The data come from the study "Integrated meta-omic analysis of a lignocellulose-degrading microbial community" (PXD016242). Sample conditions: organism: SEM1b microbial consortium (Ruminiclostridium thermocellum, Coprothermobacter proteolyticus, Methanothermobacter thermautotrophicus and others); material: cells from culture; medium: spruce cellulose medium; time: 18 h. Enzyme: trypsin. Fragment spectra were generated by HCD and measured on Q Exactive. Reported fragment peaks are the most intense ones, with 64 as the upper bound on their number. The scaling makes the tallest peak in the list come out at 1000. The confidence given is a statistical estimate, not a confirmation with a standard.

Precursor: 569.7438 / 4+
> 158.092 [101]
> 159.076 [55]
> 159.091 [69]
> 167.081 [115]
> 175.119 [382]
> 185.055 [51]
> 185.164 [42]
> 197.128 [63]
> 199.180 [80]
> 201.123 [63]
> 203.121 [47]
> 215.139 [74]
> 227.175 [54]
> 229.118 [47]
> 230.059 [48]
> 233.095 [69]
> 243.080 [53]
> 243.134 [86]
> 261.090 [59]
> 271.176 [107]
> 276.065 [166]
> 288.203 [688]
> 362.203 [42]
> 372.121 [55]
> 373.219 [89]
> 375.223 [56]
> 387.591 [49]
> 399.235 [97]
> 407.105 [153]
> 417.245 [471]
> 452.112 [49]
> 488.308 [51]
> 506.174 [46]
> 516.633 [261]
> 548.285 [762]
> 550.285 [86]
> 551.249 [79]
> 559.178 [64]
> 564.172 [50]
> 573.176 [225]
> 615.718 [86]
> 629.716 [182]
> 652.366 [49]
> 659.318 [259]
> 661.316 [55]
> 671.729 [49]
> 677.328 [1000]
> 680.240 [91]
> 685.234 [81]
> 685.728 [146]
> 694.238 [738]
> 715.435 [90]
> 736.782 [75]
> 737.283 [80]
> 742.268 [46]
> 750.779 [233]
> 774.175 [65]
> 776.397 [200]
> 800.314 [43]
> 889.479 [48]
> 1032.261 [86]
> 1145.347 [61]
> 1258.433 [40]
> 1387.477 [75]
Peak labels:
- 175.119: y(1) +R
- 288.203: y(2) +I
- 417.245: y(3) +E
- 548.285: y(4) +M
- 677.328: y(5) +E
- 776.397: y(6) +V
- 889.479: y(7) +L
- 276.065: b(2) +C[+57.0215]D
- 407.105: b(3) +M
- 506.174: b(4) +V
- 774.175: b(6) +DD[+37.9559]
- 1032.261: b(8) +EE
- 1145.347: b(9) +L
- 1258.433: b(10) +L
- 1387.477: b(11) +E
- 158.092: y(1)-NH3
- 271.176: y(2)-NH3
- 399.235: y(3)-H2O
- 659.318: y(5)-H2O
- 199.180: internal-LL-CO
- 201.123: internal-VE-CO
- 215.139: internal-EL-CO
- 227.175: internal-LL
- 229.118: internal-VE
- 233.095: internal-EM-CO
- 243.080: internal-EM-H2O
- 243.134: internal-EL
- 261.090: internal-EM
Putative peptide: C[+57.0215]DMVDDEELLELVEMEIR, carrying a potassium ion in place of a proton (+37.956 Da) at an undetermined site (90%)
Source protein: Elongation factor Tu (tuf, A3DJ00)
Protein positions: 138-155